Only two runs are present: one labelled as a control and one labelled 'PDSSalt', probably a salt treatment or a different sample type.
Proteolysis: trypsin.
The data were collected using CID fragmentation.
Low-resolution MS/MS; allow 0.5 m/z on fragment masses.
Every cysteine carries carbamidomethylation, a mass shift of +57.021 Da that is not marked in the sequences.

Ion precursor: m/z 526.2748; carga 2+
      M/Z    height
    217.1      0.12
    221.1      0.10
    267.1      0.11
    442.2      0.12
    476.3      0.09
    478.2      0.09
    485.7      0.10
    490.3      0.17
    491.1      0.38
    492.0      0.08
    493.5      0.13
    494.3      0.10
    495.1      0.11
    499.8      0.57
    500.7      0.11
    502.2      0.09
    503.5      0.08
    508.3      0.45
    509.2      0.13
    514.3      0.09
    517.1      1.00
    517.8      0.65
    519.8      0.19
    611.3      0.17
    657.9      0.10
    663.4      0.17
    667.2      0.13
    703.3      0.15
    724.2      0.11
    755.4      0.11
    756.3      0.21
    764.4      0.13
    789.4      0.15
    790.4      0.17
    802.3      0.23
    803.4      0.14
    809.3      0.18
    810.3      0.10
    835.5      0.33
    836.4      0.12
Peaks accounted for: 478.2 -> y4, 663.4 -> y6 +NA, 764.4 -> y7 +T, 835.5 -> y8 +A, 217.1 -> b2 +TD, 703.3 -> b7-18, 517.1 -> p-18^2+, 836.4 -> y8 iso1
Leading candidate: TDATNAFIAK
Match probability: 50%
Next best: TDATNAFLAK 50%
I/L variants: identical fragment masses.
Precursor neutral mass: 1050.535 Da